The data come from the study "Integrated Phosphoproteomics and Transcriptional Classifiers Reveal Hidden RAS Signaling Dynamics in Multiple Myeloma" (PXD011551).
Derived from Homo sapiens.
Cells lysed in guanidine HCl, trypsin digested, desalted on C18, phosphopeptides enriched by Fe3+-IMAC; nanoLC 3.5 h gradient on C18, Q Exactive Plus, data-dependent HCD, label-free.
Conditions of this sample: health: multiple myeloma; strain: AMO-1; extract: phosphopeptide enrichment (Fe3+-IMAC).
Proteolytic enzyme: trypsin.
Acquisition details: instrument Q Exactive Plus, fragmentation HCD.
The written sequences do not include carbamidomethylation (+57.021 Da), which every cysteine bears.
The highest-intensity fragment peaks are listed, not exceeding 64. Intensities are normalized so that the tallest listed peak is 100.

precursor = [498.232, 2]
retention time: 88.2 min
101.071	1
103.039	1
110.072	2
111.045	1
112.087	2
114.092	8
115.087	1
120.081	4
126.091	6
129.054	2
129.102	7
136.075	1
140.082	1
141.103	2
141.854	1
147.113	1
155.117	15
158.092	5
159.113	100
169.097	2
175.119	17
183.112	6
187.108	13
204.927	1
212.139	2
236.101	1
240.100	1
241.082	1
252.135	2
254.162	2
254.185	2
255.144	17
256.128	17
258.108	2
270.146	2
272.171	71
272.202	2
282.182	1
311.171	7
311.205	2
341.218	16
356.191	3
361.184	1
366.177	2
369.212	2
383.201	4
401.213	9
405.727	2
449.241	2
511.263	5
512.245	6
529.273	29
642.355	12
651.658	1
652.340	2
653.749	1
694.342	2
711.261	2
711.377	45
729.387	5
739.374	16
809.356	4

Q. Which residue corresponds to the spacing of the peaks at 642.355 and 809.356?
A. The gap equals 167.001 and corresponds to serine (S) with phosphorylation, which has a residue mass of 166.998.

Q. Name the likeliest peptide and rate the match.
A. {"SVS[Phospho]LQEPR": "secure, 99%"}

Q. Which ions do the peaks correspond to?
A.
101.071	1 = immonium Q
103.039	1 = none
110.072	2 = none
111.045	1 = none
112.087	2 = immonium R-NH3
114.092	8 = none
115.087	1 = none
120.081	4 = none
126.091	6 = none
129.054	2 = none
129.102	7 = none
136.075	1 = none
140.082	1 = none
141.103	2 = none
141.854	1 = none
147.113	1 = none
155.117	15 = none
158.092	5 = y1-NH3
159.113	100 = a2
169.097	2 = b2-H2O
175.119	17 = y1
183.112	6 = none
187.108	13 = b2
204.927	1 = none
212.139	2 = none
236.101	1 = none
240.100	1 = int. QE-H2O
241.082	1 = none
252.135	2 = none
254.162	2 = y2-H2O
254.185	2 = none
255.144	17 = y2-NH3
256.128	17 = b3-H3PO4
258.108	2 = int. QE
270.146	2 = none
272.171	71 = y2
272.202	2 = none
282.182	1 = none
311.171	7 = none
311.205	2 = none
341.218	16 = none
356.191	3 = y6-H3PO4 2+
361.184	1 = none
366.177	2 = none
369.212	2 = b4-H3PO4
383.201	4 = y3-H2O
401.213	9 = y3
405.727	2 = y7-H3PO4 2+
449.241	2 = parent-H3PO4 2+
511.263	5 = y4-H2O
512.245	6 = y4-NH3
529.273	29 = y4
642.355	12 = y5
651.658	1 = none
652.340	2 = none
653.749	1 = none
694.342	2 = none
711.261	2 = none
711.377	45 = y6-H3PO4
729.387	5 = none
739.374	16 = none
809.356	4 = y6

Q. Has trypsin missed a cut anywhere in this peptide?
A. No site was missed.